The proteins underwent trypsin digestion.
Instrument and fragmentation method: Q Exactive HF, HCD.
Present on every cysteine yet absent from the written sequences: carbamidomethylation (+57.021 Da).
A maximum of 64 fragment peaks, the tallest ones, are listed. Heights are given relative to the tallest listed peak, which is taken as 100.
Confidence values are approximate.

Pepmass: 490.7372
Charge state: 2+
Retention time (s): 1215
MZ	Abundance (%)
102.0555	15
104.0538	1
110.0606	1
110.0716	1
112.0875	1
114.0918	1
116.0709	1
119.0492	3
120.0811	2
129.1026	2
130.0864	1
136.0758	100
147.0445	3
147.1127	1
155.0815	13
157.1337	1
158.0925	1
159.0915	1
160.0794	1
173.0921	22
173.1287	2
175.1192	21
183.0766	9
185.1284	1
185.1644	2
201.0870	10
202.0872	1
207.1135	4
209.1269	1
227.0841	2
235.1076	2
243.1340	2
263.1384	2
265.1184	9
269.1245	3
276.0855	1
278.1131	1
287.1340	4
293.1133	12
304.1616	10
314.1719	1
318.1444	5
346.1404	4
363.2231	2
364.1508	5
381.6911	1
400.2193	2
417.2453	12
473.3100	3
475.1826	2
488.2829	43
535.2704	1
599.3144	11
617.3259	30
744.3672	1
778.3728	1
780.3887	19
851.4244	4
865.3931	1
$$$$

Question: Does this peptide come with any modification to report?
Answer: No, there is none to report.

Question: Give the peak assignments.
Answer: {"102.0555": "a1", "112.0875": "imm(R-NH3)", "136.0758": "imm(Y)", "157.1337": "int(AL-CO)", "158.0925": "y1-NH3", "173.0921": "a2", "175.1192": "y1", "183.0766": "b2-H2O", "185.1284": "int(AL)", "201.0870": "b2", "207.1135": "int(AY-CO)", "235.1076": "int(AY)", "243.1340": "int(LE)", "265.1184": "int(YE-CO)", "287.1340": "y2-NH3", "293.1133": "int(YE)", "304.1616": "y2", "314.1719": "int(EAL)", "346.1404": "b3-H2O", "364.1508": "b3", "381.6911": "y6-H2O++", "400.2193": "y3-NH3", "417.2453": "y3", "475.1826": "b4-H2O", "488.2829": "y4", "599.3144": "y5-H2O", "617.3259": "y5", "780.3887": "y6", "851.4244": "y7"}

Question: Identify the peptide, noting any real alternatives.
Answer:
1) EAYEALER: almost certain

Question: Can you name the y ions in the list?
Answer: y1, y2, y3, y4, y5, y6 and y7.